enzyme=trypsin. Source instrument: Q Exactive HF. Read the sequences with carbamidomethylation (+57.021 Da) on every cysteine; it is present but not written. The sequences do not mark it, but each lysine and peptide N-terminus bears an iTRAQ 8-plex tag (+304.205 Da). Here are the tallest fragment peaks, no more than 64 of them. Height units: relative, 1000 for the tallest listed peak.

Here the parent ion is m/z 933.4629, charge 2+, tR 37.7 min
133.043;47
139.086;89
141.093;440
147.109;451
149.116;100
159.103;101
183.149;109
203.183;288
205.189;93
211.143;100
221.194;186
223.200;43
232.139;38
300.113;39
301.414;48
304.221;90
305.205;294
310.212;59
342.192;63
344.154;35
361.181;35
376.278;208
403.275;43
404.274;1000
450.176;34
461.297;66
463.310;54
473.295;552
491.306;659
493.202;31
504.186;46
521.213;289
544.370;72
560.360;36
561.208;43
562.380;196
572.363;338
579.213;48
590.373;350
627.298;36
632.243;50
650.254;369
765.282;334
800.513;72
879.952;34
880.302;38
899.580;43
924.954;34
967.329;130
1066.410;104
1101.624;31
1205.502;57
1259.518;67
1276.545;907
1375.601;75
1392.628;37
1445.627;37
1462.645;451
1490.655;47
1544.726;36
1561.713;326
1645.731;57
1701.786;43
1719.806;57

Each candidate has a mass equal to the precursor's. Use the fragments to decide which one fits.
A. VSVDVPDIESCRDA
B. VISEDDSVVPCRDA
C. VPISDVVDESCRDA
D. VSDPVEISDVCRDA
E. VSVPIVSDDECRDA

E, VSVPIVSDDECRDA. A count of matched b and y ions gives 8 for A, 4 for B, 4 for C, 6 for D and 16 for E.

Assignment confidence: 99%
Fragment annotation: 404.27 = b1, 1276.55 = y11, 491.31 = b2, 473.30 = b2-18, 1462.65 = y13, 650.25 = y5, 590.37 = b3, 572.36 = b3-18, 765.28 = y6, 521.21 = y4, 376.28 = a1, 562.38 = a3, 967.33 = y8, 183.15 = int(PI-28), 1066.41 = y9, 211.14 = int(PI), 1375.60 = y12, 800.51 = b5, 1259.52 = y11-17, 310.21 = int(VPI), 463.31 = a2, 632.24 = y5-18, 133.04 = immonium C(cam), 504.19 = y4-17, 899.58 = b6, 561.21 = int(DECR), 880.30 = y7, 1445.63 = y13-17, 627.30 = int(PIVSDD), 344.15 = y3-17, 361.18 = y3, 879.95 = b13-18^2+, 924.95 = prec-17^2+, 1101.62 = b8